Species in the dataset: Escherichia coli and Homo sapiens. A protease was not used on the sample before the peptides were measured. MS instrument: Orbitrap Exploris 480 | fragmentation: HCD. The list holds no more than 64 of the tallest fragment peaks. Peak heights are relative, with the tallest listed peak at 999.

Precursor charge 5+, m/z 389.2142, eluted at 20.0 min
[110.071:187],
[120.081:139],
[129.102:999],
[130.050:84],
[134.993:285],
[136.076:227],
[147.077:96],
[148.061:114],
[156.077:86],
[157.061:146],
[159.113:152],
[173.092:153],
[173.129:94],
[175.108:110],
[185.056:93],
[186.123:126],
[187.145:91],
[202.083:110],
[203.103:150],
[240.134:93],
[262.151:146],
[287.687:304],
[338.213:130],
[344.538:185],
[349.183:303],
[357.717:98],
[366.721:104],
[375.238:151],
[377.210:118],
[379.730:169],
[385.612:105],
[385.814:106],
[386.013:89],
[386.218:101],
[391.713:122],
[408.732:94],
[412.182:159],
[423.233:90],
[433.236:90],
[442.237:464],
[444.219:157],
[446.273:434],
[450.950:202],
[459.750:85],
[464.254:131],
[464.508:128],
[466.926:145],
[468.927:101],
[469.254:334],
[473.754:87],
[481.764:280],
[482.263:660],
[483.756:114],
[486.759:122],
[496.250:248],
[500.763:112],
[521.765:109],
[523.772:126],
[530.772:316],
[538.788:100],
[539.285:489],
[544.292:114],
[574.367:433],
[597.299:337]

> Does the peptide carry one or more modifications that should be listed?
None.

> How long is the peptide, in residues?
17 amino acid residues.

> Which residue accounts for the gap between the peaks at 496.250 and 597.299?
Gap 101.049: threonine (T), residue mass 101.048.

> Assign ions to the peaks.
{"y2": 262.151, "y3": 349.183, "y4": 496.250, "y5": 597.299, "y7^2": 391.713, "y8^2": 442.237, "b7^2": 423.233, "b8^2": 473.754, "y8-H2O^2": 433.236, "a2": 173.092, "precursor-H2O^5": 385.612, "precursor-NH3^5": 385.814, "immonium F": 120.081, "precursor-NH3^5 isotope": 386.013}

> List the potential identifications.
AEKKEMKTITGKTFSSR
ID confidence: 0.99

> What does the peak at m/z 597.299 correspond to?
The annotation at m/z 597.299 is y5, which stands for the last 5 residues (TFSSR), charge 1+.

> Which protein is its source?
Actin-related protein 2/3 complex subunit 2 (ARPC2, O15144, Homo sapiens), residues 284 to 300.

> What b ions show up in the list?
b7 and b8.